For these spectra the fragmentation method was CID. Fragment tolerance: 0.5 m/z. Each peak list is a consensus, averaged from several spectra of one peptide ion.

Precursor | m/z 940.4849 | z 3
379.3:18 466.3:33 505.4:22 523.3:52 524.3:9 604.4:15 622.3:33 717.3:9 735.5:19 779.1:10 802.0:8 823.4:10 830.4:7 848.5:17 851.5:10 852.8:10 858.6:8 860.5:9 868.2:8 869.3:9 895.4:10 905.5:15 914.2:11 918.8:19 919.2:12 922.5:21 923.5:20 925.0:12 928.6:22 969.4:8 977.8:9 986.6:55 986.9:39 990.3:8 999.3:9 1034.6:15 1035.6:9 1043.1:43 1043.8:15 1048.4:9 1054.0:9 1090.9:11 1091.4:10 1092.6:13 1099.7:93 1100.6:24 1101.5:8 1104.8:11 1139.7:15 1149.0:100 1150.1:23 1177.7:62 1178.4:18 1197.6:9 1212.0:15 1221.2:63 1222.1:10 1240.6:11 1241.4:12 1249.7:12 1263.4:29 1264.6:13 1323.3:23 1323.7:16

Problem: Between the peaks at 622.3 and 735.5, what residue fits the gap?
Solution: The observed gap, 113.2, agrees with the residue mass of leucine or isoleucine (L/I), 113.1.

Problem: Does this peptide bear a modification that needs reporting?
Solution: Negative.

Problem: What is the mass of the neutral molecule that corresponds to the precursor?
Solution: A neutral mass of 2818.433 Da follows from (m/z − 1.00728) × 3.

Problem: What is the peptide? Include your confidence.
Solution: VFAETFQNYYPEILGQALIVGSGFR
Probability correct: 99%

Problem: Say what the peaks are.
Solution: y3 379.3, y4 466.3, y5 523.3, y5 isotope 524.3, y6-H2O 604.4, y6 622.3, y7 735.5, y15 2+ 779.1, b13 2+ 802.0, b7 823.4, y8-H2O 830.4, y8 848.5, b14 2+ 858.6, y16 2+ 860.5, b17 2+ 986.6, y18 2+ 999.3, b18 2+ 1043.1, b19 2+ 1099.7, y11 1104.8, b20 2+ 1149.0, b21 2+ 1177.7, b22 2+ 1221.2, b23 2+ 1249.7, b24 2+ 1323.3

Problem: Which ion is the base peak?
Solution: The identity of the m/z 1149.0 peak is b20 2+: the first 20 residues (VFAETFQNYYPEILGQALIV), charge 2+.

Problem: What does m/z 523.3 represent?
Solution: That's y5 at m/z 523.3, in other words the last 5 residues (GSGFR), charge 1+.